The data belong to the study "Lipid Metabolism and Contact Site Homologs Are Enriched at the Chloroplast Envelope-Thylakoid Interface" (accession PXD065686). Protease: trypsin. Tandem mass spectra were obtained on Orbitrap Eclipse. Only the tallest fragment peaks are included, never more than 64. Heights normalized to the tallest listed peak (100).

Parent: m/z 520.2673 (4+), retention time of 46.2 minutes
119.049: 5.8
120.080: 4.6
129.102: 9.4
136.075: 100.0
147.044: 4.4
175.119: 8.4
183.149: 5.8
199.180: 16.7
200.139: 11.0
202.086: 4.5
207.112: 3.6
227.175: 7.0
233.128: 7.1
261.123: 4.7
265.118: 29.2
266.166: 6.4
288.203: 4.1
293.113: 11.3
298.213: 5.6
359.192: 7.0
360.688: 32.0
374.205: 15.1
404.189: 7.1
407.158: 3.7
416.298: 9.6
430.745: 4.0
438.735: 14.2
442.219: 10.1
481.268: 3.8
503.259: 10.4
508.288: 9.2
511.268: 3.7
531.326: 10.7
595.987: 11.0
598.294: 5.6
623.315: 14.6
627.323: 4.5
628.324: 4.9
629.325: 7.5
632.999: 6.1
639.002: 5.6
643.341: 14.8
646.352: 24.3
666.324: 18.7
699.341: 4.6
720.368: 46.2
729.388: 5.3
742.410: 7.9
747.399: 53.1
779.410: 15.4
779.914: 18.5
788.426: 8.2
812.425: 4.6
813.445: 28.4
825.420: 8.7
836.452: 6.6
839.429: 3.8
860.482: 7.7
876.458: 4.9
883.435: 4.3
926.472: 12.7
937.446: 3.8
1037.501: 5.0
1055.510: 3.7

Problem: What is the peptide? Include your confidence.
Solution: YENLTRPAGDTLTDDKLR - 99%

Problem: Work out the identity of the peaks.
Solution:
* 136.08 = Imm-Y
* 175.12 = y1
* 200.14 = y3-NH3²⁺
* 265.12 = a2
* 266.17 = y4²⁺
* 288.20 = y2
* 293.11 = b2
* 374.21 = y6²⁺
* 407.16 = b3
* 416.30 = y3
* 430.75 = y7²⁺
* 481.27 = y8²⁺
* 531.33 = y4
* 595.99 = y16³⁺
* 629.33 = y5-NH3
* 639.00 = y17³⁺
* 646.35 = y5
* 729.39 = y13²⁺
* 747.40 = y6
* 779.91 = y14²⁺
* 836.45 = y15²⁺
* 860.48 = y7

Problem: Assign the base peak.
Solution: The ion Imm-Y accounts for m/z 136.075: the immonium ion of tyrosine.